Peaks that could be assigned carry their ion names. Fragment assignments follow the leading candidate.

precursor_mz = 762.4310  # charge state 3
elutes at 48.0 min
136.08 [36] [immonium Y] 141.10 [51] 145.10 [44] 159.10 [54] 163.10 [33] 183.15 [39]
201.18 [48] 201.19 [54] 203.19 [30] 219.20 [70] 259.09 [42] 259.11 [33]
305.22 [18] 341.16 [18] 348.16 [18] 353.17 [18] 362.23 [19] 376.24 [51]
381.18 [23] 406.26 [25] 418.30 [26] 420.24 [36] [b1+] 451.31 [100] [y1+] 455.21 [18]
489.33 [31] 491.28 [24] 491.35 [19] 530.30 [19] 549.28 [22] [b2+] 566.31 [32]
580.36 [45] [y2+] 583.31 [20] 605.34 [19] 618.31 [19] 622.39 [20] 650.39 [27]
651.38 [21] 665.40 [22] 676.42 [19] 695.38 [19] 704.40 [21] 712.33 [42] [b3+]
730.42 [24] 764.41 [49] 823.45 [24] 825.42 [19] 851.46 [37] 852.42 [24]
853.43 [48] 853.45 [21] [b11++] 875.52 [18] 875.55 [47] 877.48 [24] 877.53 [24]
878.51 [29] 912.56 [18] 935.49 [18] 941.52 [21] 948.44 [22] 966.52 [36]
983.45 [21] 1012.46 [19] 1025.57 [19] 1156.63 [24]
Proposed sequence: [+304.2054]-DEYRVPGLWWVEK[+304.2054], 0.55

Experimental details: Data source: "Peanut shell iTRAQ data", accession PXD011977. organism=Arachis hypogaea. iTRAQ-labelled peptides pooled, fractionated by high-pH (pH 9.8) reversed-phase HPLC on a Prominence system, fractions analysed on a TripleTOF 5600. Recorded for this sample: run type: fraction series; material: shell; extract: high-pH reversed-phase peptide fraction; itraq channels: mixed treatment conditions. Digestion was done with trypsin. MS instrument: TripleTOF 5600.